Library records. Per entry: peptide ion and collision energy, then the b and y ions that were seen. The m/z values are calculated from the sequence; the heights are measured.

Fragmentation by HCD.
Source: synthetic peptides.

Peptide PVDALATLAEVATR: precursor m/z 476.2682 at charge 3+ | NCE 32
175.1190 32 y1
197.1284 6 b2
223.6397 1 y4 2+
276.1666 13 y2
312.1554 16 b3
323.6796 3 y6 2+
347.2037 51 y3
380.2216 1 y7 2+
383.1925 26 b4
446.2722 71 y4
496.2766 22 b5
567.3137 25 b6
575.3148 88 y5
646.3519 100 y6
668.3614 28 b7
759.4359 16 y7
781.4454 6 b8
852.4825 1 b9
860.4836 4 y8
981.5251 3 b10

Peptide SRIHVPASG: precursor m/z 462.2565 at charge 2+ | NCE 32
163.0713 11 y2
234.1084 5 y3
244.1404 3 b2
247.6453 9 b4 2+
297.1795 14 b5 2+
331.1612 40 y4
345.7059 18 b6 2+
357.2245 2 b3
381.2245 15 b7 2+
424.7405 2 b8 2+
430.2296 3 y5
494.2834 58 b4
593.3518 100 b5
761.4417 6 b7

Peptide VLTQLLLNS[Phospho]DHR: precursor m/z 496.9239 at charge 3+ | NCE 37
175.1190 51 y1
213.1598 22 b2
312.1779 100 y2
411.1687 4 y6 2+
427.2048 6 y3
821.3301 9 y6
934.4142 8 y7
1047.4983 5 y8

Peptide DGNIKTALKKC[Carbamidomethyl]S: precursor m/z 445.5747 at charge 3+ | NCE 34
106.0499 25 y1
173.0557 39 b2
261.6389 7 y4 2+
266.0805 53 y2
287.0986 48 b3
315.1663 2 b6 2+
318.1809 20 y5 2+
353.6995 12 y6 2+
394.1755 53 y3
400.1827 12 b4
404.2233 36 y7 2+
407.2269 59 b8 2+
468.2708 88 y8 2+
522.2704 67 y4
524.8128 100 y9 2+
535.3218 6 b10 2+
581.8343 26 y10 2+
610.3450 34 y11 2+
615.3372 15 b11 2+
629.3253 12 b6
635.3545 29 y5
700.3624 17 b7
706.3916 25 y6
807.4393 46 y7
813.4465 3 b8
935.5342 10 y8

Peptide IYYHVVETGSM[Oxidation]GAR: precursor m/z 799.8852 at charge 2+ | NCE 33
175.1190 11 y1
246.1561 2 y2
277.1547 47 b2
303.1775 7 y3
440.2180 5 b3
450.2129 2 y4
537.2449 5 y5
577.2769 65 b4
580.2798 48 y11 2+
594.2664 14 y6
661.8115 23 y12 2+
676.3453 50 b5
695.3141 26 y7
743.3432 10 y13 2+
775.4138 14 b6
824.3567 41 y8
904.4564 6 b7
923.4251 100 y9
1005.5040 3 b8
1022.4935 57 y10
1159.5525 17 y11
1322.6157 7 y12

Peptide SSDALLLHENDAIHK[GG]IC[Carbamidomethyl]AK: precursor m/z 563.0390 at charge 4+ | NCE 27
147.1128 5 y1
175.0713 22 b2
218.1499 2 y2
290.0983 8 b3
361.1354 3 b4
378.1806 3 y3
435.7343 11 y6 2+
474.2195 1 b5
491.2646 5 y4
492.2764 3 y7 2+
517.2562 9 y12 3+
527.7949 7 y8 2+
554.9509 10 y13 3+
587.3035 3 b6
592.6456 16 y14 3+
630.3403 27 y15 3+
642.3299 4 y10 2+
654.0193 33 y16 3+
692.3616 100 y17 3+
706.8512 12 y11 2+
721.3723 33 y18 3+
733.4025 8 y5
758.8732 2 b14 2+
775.3806 30 y12 2+
831.9227 20 y13 2+
837.4465 2 b8
870.4614 6 y6
888.4647 12 y14 2+
945.0067 2 y15 2+

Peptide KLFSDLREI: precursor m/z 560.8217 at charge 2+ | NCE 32
132.1019 1 y1
242.1863 6 b2
389.2547 2 b3
417.2456 4 y3
495.2744 2 b8 2+
530.3297 39 y4
591.3137 5 b5
645.3566 6 y5
732.3887 27 y6
879.4570 100 y7
992.5411 52 y8

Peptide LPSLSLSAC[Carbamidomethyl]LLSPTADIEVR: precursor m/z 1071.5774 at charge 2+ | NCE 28
175.1190 8 y1
211.1441 4 b2
274.1874 11 y2
298.1761 13 b3
403.2299 8 y3
411.2602 7 b4
498.2922 15 b5
516.3140 15 y4
611.3763 15 b6
631.3409 7 y5
698.4083 10 b7
702.3781 3 y6
769.4454 9 b8
803.4258 2 y7
900.4785 82 y8
929.4761 13 b9
987.5106 100 y9
1015.0353 16 y19 2+
1042.5602 23 b10
1100.5946 45 y10
1155.6442 21 b11
1213.6787 21 y11
1242.6763 9 b12
1373.7094 34 y12
1444.7465 20 y13
1531.7784 28 y14
1644.8625 6 y15
1731.8945 6 y16

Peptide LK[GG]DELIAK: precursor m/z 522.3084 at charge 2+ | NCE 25
147.1128 24 y1
218.1499 49 y2
331.2340 7 y3
356.2292 20 b2
444.3181 6 y4
465.7664 39 y7 2+
471.2562 11 b3
573.3607 11 y5
600.2988 5 b4
688.3876 100 y6
713.3828 21 b5
826.4669 32 b6
897.5040 20 b7
930.5255 28 y7

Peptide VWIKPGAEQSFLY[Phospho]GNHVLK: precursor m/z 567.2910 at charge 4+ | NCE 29
147.1128 13 y1
260.1969 5 y2
286.1550 31 b2
359.2653 2 y3
455.7128 4 y7 2+
496.3242 3 y4
512.2548 18 y8 2+
548.7929 2 b10 2+
580.6099 15 y15 3+
585.7890 11 y9 2+
623.3083 11 y16 3+
629.3050 13 y10 2+
661.0029 3 y17 3+
667.3886 18 y6
707.3503 2 b18 3+
723.0294 19 y18 3+
870.4113 100 y15 2+
910.4183 36 y7
934.4587 8 y16 2+
1023.5023 16 y8
1257.6028 4 y10